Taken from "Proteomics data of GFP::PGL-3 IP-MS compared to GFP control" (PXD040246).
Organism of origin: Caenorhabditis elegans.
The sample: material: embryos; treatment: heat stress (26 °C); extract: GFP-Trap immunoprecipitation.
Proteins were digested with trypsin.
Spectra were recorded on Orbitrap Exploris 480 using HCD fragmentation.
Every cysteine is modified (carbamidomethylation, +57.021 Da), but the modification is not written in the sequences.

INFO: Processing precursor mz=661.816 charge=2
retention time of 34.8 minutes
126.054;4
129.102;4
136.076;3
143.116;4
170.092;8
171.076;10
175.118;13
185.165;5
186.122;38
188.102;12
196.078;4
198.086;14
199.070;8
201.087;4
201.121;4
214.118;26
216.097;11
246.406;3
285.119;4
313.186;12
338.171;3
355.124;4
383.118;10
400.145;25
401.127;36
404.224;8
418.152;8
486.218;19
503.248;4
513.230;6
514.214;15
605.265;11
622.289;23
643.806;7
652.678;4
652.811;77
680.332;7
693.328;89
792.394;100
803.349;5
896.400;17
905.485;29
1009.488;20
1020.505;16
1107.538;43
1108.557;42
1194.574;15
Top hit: QSSDIVAW(+31.99)ASAR 0.90
Modified residues: dioxidation on W8
Chemical formula: C55H87N17O21
Matched intensity: 68%
Bonds covered: 9 of 11
Species: Caenorhabditis elegans
Precursor neutral mass: 1321.617 Da
Order not fixed by the main ion series: A9-A11
Peak labels: y1 = 175.118, a2 = 188.102, b2-H2O = 198.086, b2-NH3 = 199.070, b2 = 216.097, b3-H2O = 285.119, b4-H2O = 400.145, b4-NH3 = 401.127, y4 = 404.224, b4 = 418.152, b5-H2O = 513.230, b5-NH3 = 514.214, y5-NH3 = 605.265, y5 = 622.289, precursor-H2O(2+) = 652.811, y6 = 693.328, y7 = 792.394, y8 = 905.485, y9 = 1020.505, y10 = 1107.538, y11 = 1194.574